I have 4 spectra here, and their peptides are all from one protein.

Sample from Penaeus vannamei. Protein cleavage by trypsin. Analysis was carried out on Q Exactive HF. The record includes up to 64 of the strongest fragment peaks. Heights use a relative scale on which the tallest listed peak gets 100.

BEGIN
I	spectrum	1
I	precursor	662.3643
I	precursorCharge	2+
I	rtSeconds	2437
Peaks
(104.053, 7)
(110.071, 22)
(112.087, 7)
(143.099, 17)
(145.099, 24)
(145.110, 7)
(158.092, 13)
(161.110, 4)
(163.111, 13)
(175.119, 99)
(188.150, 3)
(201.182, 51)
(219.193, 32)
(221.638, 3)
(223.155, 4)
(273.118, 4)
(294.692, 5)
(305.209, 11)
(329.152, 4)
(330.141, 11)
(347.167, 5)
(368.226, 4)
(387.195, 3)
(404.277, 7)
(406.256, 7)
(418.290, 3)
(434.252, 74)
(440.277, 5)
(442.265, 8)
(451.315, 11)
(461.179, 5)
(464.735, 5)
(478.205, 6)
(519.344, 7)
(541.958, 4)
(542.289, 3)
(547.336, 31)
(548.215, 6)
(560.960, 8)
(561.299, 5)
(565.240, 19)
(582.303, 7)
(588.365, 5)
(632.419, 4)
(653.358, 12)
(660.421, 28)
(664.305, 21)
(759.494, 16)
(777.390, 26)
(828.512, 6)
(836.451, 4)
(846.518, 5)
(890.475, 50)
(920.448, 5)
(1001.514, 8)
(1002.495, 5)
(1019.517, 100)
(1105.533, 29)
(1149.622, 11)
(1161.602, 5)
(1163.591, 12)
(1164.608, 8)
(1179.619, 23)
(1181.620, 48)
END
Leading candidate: (itraq8)-ELLVSMGDR (0.99)
Peak annotations: M immonium = 104.053, R-NH3 immonium = 112.087, y1-NH3 = 158.092, y1 = 175.119, y2-NH3 = 273.118, y3-H2O = 329.152, y3-NH3 = 330.141, y3 = 347.167, a1 = 406.256, b1 = 434.252, y4-NH3 = 461.179, y4 = 478.205, a2 = 519.344, b2 = 547.336, y5-NH3 = 548.215, y5 = 565.240, a3 = 632.419, parent-H2O(2+) = 653.358, b3 = 660.421, y6 = 664.305, b4 = 759.494, y7 = 777.390, b5-H2O = 828.512, b5 = 846.518, y8 = 890.475, b8 = 1149.622

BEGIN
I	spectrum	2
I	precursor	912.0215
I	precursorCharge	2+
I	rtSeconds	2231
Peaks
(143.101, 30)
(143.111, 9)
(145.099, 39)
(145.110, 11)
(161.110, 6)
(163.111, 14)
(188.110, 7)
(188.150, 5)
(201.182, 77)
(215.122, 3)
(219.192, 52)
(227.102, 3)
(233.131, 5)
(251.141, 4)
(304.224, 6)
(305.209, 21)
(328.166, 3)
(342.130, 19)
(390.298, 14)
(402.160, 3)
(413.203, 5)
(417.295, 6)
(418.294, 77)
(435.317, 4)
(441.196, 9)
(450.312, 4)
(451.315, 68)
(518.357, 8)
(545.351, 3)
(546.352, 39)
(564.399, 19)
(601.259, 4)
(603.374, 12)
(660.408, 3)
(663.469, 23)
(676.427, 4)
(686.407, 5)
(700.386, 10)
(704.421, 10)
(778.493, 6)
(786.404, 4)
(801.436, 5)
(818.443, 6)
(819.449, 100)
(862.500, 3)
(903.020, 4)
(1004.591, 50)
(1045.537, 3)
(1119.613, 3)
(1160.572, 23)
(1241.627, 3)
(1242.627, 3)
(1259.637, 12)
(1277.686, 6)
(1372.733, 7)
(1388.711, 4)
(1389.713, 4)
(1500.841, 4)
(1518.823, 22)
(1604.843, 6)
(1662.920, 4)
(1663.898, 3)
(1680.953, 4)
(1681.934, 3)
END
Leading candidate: (itraq8)-LQGTDPEDVIK(itraq8) (0.99)
Peak annotations: internal PE = 227.102, tag ion = 305.209, internal DPE = 342.130, a1 = 390.298, internal QGTD = 402.160, b1 = 418.294, internal PEDV = 441.196, y1 = 451.315, a2 = 518.357, b2 = 546.352, y2 = 564.399, b3 = 603.374, y3 = 663.469, a4 = 676.427, b4-H2O = 686.407, b4 = 704.421, y4 = 778.493, b5-H2O = 801.436, b5 = 819.449, parent-H2O(2+) = 903.020, y6 = 1004.591, b7 = 1045.537, y7 = 1119.613, b8 = 1160.572, b9-H2O = 1241.627, b9-H2O 13C = 1242.627, b9 = 1259.637, y9 = 1277.686, b10 = 1372.733, y10-NH3 = 1388.711, y10-NH3 13C = 1389.713

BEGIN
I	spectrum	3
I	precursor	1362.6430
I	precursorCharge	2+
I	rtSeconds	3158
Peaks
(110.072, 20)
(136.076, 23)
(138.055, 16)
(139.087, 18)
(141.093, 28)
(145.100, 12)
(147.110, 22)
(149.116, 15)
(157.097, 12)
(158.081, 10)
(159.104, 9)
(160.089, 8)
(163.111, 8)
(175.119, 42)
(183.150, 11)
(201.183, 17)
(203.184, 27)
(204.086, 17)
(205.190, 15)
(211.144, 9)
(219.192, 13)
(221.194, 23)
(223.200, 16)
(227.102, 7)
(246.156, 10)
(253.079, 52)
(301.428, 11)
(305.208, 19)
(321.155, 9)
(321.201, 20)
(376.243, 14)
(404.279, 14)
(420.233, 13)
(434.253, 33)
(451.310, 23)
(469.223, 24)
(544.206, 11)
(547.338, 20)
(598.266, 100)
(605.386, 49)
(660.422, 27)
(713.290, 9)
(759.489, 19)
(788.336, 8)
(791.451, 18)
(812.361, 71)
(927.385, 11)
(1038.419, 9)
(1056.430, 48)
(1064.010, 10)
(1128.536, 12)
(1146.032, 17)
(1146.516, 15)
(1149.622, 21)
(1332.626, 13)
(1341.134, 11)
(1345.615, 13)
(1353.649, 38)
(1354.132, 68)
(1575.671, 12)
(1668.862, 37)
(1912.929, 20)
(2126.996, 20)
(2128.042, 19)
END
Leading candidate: (itraq8)-ELLVSMGDRFTDEDVDEMYR (0.99)
Peak annotations: Y immonium = 136.076, y1 = 175.119, y2-NH3 = 321.155, b1 = 434.253, y3 = 469.223, b2 = 547.338, y4 = 598.266, b3 = 660.422, y5 = 713.290, b4 = 759.489, y12(2+) = 788.336, y6 = 812.361, y7 = 927.385, y8-H2O = 1038.419, y8 = 1056.430, b16(2+) = 1064.010, b17(2+) = 1128.536, y19(2+) = 1146.032, b8 = 1149.622, parent-H2O(2+) = 1353.649, parent-NH3(2+) = 1354.132, y12 = 1575.671, b12 = 1668.862, b14 = 1912.929, b16 = 2126.996

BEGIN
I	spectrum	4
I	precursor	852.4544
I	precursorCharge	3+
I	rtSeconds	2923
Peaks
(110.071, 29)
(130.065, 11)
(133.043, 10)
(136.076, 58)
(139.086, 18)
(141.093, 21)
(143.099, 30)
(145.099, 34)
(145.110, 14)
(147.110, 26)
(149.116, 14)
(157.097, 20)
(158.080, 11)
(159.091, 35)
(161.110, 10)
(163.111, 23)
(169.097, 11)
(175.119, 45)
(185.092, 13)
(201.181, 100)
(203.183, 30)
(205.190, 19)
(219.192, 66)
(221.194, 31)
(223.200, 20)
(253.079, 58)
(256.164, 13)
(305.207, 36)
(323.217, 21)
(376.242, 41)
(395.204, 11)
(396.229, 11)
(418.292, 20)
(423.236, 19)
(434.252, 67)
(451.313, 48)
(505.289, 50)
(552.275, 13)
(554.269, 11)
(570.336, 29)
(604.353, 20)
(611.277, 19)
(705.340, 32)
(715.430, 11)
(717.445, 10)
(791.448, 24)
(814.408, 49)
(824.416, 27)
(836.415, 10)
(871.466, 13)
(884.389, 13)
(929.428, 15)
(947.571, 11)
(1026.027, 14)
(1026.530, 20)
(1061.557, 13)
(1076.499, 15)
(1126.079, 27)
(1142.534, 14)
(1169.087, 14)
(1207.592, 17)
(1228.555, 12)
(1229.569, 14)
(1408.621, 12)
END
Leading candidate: (itraq8)-EAPIK(itraq8)NSMFDYVEFTR (0.99)
Peak annotations: Y immonium = 136.076, y1 = 175.119, y3 = 423.236, b1 = 434.252, b2 = 505.289, y4 = 552.275, b4 = 715.430, y6 = 814.408, b10(2+) = 871.466, y7 = 929.428, y14(2+) = 1026.027, y14(2+) 13C = 1026.530, y15(2+) = 1061.557, y8 = 1076.499, y11 = 1408.621

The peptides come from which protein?
Putative myosin regulatory light chain 2 smooth muscle (C7M84_016912, A0A423SLL0).

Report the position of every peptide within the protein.
LQGTDPEDVIK (94-104), ELLVSMGDR (125-133), ELLVSMGDRFTDEDVDEMYR (125-144), EAPIKNSMFDYVEFTR (145-160).

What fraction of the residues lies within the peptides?
27% coverage, from 47 of 172 residues.